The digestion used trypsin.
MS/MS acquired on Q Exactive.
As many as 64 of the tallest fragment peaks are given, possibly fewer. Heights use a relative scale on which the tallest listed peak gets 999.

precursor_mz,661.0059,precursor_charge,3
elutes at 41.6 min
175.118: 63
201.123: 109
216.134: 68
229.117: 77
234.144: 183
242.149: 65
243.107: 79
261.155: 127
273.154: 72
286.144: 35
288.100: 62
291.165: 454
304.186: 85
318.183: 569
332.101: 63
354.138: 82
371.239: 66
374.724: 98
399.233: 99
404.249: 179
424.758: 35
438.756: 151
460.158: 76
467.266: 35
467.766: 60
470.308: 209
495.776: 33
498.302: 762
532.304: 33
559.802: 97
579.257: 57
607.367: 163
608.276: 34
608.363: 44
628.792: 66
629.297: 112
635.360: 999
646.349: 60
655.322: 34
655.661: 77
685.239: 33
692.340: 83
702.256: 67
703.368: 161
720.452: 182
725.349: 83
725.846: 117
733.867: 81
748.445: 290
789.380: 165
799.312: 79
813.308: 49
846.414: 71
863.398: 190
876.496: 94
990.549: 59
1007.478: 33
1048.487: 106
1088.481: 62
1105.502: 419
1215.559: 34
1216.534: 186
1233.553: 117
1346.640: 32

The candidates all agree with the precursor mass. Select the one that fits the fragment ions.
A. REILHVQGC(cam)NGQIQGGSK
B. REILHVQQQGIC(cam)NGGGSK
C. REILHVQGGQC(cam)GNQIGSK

The answer is REILHVQGGQC(cam)GNQIGSK, option C. b and y ions with a match: 11 for A, 9 for B and 21 for C.

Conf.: 0.99
Marked peaks:
- y2-H2O, 216.134
- y2, 234.144
- int(QI), 242.149
- int(NQ), 243.107
- y3-H2O, 273.154
- y3, 291.165
- int(C(cam)GN), 332.101
- a3, 371.239
- b6²⁺, 374.724
- b3, 399.233
- y4, 404.249
- b7²⁺, 438.756
- int(QC(cam)GN), 460.158
- b8²⁺, 467.266
- b9²⁺, 495.776
- y5, 532.304
- b10²⁺, 559.802
- y12-H2O²⁺, 608.276
- y6, 646.349
- prec-NH3³⁺, 655.322
- prec-NH3³⁺+i, 655.661
- y7, 703.368
- a6, 720.452
- b13²⁺, 725.349
- b13²⁺+i, 725.846
- b6, 748.445
- b14²⁺, 789.380
- y8, 863.398
- b7, 876.496
- b9, 990.549
- y10, 1048.487
- y11-NH3, 1088.481
- y11, 1105.502
- y12-H2O, 1215.559
- y12-NH3, 1216.534
- y12, 1233.553